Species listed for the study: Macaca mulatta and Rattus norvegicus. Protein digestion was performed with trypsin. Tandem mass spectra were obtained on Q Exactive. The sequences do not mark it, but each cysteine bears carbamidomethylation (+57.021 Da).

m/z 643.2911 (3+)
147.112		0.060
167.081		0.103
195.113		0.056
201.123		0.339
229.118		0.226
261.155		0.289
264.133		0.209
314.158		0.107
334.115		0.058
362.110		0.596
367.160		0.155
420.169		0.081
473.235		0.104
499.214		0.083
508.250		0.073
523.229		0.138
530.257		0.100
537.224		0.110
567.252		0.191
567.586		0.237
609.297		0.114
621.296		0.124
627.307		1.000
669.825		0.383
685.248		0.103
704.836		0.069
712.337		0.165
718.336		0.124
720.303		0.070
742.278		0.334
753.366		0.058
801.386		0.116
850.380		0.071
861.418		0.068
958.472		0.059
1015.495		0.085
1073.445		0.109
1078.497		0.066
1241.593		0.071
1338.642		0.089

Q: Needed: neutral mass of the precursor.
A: By the relation M = (m/z − 1.00728) × 3, M is 1926.851 Da.

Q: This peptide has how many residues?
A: It contains 19 residues.

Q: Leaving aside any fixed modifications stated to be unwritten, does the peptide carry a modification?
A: Yes, report phosphorylation on S5.

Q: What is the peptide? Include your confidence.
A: VEPPS[Phospho]PPEGPPHPGPDGGK 99%

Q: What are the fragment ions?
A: 147.112 = y1 +K, 261.155 = y3 +GG, 473.235 = y5 +PD, 530.257 = y6 +G, 627.307 = y7 +P, 314.158 = y7^2, 861.418 = y9 +PH, 958.472 = y10 +P, 1015.495 = y11 +G, 508.250 = y11^2, 1241.593 = y13 +PE, 621.296 = y13^2, 1338.642 = y14 +P, 669.825 = y14^2, 850.380 = y17^2 +PPS[Phospho], 567.252 = y17^3, 229.118 = b2 +VE, 609.297 = y7-H2O, 801.386 = y17-H3PO4^2, 201.123 = a2, 195.113 = internal PP, 362.110 = internal PPS[Phospho], 367.160 = internal PGPD, 567.586 = y17^3 M+1